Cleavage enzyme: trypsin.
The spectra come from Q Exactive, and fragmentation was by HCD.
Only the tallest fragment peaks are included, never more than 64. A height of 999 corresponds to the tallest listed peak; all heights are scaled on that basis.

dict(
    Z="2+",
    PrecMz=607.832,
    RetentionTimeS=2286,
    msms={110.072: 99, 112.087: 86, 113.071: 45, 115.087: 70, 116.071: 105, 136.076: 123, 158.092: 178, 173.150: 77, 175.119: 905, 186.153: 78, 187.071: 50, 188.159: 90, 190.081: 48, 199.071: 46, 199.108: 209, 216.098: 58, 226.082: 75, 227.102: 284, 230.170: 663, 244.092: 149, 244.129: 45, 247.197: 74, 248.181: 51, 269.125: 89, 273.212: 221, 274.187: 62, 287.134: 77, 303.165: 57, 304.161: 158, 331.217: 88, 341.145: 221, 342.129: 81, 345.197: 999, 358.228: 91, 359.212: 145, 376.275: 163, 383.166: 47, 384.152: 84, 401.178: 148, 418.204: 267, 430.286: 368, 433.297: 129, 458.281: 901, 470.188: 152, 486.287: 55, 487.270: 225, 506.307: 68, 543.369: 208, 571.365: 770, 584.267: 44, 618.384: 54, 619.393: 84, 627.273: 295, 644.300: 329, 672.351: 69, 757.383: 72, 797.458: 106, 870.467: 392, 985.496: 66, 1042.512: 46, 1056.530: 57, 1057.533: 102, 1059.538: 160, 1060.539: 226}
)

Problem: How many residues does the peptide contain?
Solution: A total of 8 residues.

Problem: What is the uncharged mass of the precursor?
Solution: 1213.649 Da = 2 × (m/z − 1.00728).

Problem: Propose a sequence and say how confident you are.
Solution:
- [TMT6plex]-DLIPENER - 0.99

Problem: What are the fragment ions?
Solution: 175.119 = y1, 304.161 = y2, 418.204 = y3, 644.300 = y5, 757.383 = y6, 870.467 = y7, 345.197 = b1, 458.281 = b2, 571.365 = b3, 797.458 = b5, 158.092 = y1-NH3, 287.134 = y2-NH3, 401.178 = y3-NH3, 627.273 = y5-NH3, 430.286 = a2, 543.369 = a3, 199.108 = PE-CO internal, 216.098 = EN-CO internal, 226.082 = EN-H2O internal, 227.102 = PE internal, 244.092 = EN internal, 341.145 = PEN internal, 470.188 = PENE internal, 112.087 = imm. R-NH3, 230.170 = intact tag

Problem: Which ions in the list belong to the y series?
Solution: y1, y2, y3, y5, y6 and y7.

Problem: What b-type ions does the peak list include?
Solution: b1, b2, b3 and b5.

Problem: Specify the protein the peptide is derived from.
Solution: Proline iminopeptidase (KIW84_015630, A0A9D5H0P7, Pisum sativum), residues 238 to 245.

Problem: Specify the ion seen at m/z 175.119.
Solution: m/z: 175.119 | Ion: y1 | Description: the last residue (R), charge 1+